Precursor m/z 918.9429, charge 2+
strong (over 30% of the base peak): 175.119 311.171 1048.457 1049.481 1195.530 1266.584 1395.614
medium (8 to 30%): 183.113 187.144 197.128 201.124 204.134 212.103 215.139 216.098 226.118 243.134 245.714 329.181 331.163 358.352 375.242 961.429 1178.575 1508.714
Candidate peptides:
1. QSLLEAFSGSEAAQNER: almost certain, 99%
Calculated monoisotopic mass: 1835.8650 Da
Error: +3.4 ppm
Bonds covered: 8 of 16
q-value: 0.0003
Neutral mass: 1835.871 Da
Residues whose order the peaks leave open: Q1-S2, G9-E16
Peak assignments:
175.119: y1
961.429: y9
1048.457: y10
1195.530: y11
1266.584: y12
1395.614: y13
1508.714: y14
216.098: b2
329.181: b3
311.171: b3-H2O
183.113: SL-H2O internal
201.124: SL internal
215.139: LE-CO internal
243.134: LE internal

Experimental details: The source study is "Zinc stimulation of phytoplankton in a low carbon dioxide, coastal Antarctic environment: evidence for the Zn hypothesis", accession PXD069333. Protein cleavage by trypsin. Acquisition instrument: Orbitrap Fusion.